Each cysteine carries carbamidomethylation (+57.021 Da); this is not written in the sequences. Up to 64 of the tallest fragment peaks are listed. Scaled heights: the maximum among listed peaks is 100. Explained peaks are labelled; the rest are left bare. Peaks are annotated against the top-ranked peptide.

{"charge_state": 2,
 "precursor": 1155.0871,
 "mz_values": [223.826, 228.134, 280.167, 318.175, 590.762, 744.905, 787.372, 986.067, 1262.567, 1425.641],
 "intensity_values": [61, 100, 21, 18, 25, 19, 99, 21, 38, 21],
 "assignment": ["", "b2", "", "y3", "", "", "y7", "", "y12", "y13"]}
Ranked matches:
1. LNLPSIFVYGGTIM[Oxidation]PGEWNGK [strong]
PTMs: oxidation on M14 | Calculated monoisotopic mass: 2308.1562 Da | Precursor mass error: +1.5 ppm | Cleavages seen: 5 of 20 | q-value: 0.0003 | Taxon: Nitrososphaera viennensis | Measured neutral mass: 2308.160 Da | Order not fixed by the main ion series: L1-N2, L3-V8, G10-M14, P15-W18, N19-K21

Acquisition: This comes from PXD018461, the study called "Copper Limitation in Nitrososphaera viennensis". Sample: Nitrososphaera viennensis EN76. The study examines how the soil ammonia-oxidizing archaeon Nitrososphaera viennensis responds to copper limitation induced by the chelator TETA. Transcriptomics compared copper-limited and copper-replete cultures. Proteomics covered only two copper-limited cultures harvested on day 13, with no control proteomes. Conditions of this sample: strain: EN76; material: cells; treatment: copper limitation (TETA chelator); time: 13 days; extract: TRIzol protein extract. The proteins had been digested by trypsin. MS instrument: Q Exactive Plus. Charge deconvolution was applied to those fragments whose charge was readable.